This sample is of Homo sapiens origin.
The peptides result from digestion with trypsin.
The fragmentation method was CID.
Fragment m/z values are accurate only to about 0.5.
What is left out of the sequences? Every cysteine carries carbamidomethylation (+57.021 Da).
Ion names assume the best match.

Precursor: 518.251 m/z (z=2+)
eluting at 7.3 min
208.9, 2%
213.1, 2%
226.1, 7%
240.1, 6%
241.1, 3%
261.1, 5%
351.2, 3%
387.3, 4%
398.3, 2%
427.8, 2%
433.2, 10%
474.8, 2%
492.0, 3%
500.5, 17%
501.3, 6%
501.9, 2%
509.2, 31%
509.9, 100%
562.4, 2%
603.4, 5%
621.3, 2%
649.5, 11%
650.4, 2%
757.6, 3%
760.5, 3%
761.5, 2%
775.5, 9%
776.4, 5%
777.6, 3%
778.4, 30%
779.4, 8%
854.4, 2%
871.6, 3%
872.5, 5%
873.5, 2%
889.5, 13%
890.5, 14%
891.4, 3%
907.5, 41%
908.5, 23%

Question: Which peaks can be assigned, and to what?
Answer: 261.1 y2 +NK; 433.2 y4 +TA; 562.4 y5 +E; 649.5 y6 +S; 778.4 y7 +E; 907.5 y8 +E; 387.3 b3 +KEE; 603.4 b5 +SE; 775.5 b7 +TA; 889.5 b8 +N; 760.5 y7-H2O; 890.5 y8-NH3; 757.6 b7-H2O; 871.6 b8-H2O; 872.5 b8-NH3; 509.2 precursor-H2O(2+); 650.4 y6 13C; 776.4 b7 13C; 779.4 y7 13C; 873.5 b8-NH3 13C; 891.4 y8-NH3 13C; 908.5 y8 13C

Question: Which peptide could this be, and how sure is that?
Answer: {"KEESETANK": "99%"}

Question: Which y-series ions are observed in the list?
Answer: y2, y4, y5, y6, y7 and y8.